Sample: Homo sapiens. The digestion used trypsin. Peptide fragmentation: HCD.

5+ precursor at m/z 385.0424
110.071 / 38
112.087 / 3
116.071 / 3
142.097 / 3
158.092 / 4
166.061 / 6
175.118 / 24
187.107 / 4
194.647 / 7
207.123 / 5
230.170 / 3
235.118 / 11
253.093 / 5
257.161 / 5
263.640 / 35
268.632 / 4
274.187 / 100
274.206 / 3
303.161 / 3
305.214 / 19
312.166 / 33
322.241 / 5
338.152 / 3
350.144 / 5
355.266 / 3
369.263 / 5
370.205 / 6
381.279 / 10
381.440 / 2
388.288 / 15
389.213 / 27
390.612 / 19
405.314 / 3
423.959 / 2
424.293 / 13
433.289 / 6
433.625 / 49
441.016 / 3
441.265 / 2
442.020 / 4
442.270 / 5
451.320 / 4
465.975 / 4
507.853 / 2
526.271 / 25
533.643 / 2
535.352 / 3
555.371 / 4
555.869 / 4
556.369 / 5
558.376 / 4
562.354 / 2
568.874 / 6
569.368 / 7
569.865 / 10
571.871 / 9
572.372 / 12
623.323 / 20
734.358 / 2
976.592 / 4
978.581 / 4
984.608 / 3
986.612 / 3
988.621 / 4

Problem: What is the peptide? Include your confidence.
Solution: [+304.2071]-K[+304.2071]K[+304.2071]EPHDVR
How sure: almost certain, 99%

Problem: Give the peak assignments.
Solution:
immonium H: 110.071
immonium R-NH3: 112.087
y1-NH3: 158.092
y1: 175.118
int(PH-CO): 207.123
int(PH): 235.118
int(HD): 253.093
y2-NH3: 257.161
y4++: 263.640
y2: 274.187
y5-H2O++: 303.161
intact tag: 305.214
y5++: 312.166
int(PHD): 350.144
b1++: 369.263
p-H2O^5: 381.440
y3: 389.213
b2+++: 390.612
b3+++: 433.625
b4+++: 465.975
y4: 526.271
int(K[+304.2071]E): 562.354
y5: 623.323
y6-H2O: 734.358

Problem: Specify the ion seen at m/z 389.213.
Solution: The ion at m/z 389.213 is y3, corresponding to the last 3 residues (DVR), charge 1+.

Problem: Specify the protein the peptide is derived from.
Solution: ATP-dependent RNA helicase DHX29 (DHX29, Q7Z478), residues 358 to 365.